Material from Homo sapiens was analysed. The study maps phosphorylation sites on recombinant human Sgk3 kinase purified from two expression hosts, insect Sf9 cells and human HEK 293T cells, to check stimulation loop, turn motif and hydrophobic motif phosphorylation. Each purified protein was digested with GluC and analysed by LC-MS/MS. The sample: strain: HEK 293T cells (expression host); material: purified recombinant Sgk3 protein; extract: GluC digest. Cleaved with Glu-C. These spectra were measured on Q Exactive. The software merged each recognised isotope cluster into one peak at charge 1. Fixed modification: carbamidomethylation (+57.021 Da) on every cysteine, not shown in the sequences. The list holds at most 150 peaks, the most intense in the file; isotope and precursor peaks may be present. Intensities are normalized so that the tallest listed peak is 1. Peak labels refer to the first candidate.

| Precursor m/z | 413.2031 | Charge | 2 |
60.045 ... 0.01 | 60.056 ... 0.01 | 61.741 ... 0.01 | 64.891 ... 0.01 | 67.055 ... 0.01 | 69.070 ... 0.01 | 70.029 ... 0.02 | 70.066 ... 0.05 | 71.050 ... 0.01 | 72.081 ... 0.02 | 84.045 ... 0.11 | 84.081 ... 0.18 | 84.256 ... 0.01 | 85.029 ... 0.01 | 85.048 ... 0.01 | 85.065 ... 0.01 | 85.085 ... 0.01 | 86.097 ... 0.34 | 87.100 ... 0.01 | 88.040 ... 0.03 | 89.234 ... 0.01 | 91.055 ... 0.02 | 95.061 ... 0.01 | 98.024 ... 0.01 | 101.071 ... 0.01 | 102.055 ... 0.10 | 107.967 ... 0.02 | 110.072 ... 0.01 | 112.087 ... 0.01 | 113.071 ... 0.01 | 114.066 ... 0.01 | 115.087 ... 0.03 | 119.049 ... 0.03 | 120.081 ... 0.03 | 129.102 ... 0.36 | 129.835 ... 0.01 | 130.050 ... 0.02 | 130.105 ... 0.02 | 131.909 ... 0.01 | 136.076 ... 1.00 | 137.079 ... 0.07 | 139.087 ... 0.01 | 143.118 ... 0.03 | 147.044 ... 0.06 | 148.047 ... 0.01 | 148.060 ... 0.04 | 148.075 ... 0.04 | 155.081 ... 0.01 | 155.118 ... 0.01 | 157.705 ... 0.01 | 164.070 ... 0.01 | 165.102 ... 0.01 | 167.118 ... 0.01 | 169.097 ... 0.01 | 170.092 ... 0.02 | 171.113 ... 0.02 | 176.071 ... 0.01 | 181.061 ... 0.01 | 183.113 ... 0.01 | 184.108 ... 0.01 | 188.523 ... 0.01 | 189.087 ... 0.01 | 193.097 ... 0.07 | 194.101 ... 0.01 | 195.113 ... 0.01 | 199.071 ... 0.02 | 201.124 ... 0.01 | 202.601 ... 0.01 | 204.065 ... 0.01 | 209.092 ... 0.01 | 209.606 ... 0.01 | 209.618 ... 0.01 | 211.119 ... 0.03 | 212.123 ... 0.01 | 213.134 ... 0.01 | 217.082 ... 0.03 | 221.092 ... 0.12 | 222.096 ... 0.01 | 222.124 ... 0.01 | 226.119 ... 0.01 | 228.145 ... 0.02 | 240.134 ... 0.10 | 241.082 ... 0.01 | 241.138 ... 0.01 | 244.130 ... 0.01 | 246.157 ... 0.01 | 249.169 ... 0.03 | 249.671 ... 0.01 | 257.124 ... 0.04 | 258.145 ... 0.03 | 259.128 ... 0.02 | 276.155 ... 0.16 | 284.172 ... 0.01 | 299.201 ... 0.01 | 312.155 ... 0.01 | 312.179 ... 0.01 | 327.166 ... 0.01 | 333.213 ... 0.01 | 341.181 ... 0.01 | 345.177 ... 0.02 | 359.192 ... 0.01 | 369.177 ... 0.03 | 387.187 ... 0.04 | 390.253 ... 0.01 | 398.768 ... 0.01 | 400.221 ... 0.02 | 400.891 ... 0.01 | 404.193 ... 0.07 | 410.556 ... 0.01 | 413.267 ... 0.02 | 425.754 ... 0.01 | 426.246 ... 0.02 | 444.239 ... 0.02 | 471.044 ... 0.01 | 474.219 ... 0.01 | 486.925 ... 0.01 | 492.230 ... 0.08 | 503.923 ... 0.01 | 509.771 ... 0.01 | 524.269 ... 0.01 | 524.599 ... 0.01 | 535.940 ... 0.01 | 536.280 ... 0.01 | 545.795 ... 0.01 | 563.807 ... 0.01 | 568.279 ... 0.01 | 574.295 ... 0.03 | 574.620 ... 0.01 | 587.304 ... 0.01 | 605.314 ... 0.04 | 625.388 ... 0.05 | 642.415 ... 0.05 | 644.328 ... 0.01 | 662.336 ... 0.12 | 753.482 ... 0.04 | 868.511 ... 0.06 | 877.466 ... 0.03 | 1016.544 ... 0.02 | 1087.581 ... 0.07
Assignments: 148.06 y1 +E; 276.16 y2 +K; 492.23 y4 +SE; 605.31 y5 +L; 662.34 y6 +G; 221.09 b2 +YG; 130.05 y1-H2O; 258.15 y2-H2O; 259.13 y2-NH3; 387.19 y3-H2O; 474.22 y4-H2O; 587.30 y5-H2O; 644.33 y6-H2O; 193.10 a2; 143.12 internal GL-CO; 171.11 internal GL; 183.11 internal LS-H2O; 189.09 internal SE-CO; 199.07 internal SE-H2O; 201.12 internal LS; 217.08 internal SE; 327.17 internal SEK-H2O; 345.18 internal SEK; 60.05 immonium S; 84.05 immonium E-H2O; 84.08 immonium K-NH3; 86.10 immonium L/I; 102.06 immonium E; 136.08 immonium Y; 87.10 immonium L/I iso1; 137.08 immonium Y iso1; 194.10 a2 iso1; 222.10 b2 iso1
Best hit: YGLSEKE
P(correct): 0.99
Other possibilities: none close
Modified residues: none
Elemental formula: C36H56N8O14
Intensity explained: 59%
Source protein: Peptidyl-prolyl cis-trans isomerase FKBP5 (FKBP5, Q13451)
Residues: 302-308
Taxon: Homo sapiens
Order taken from the database: S4-E5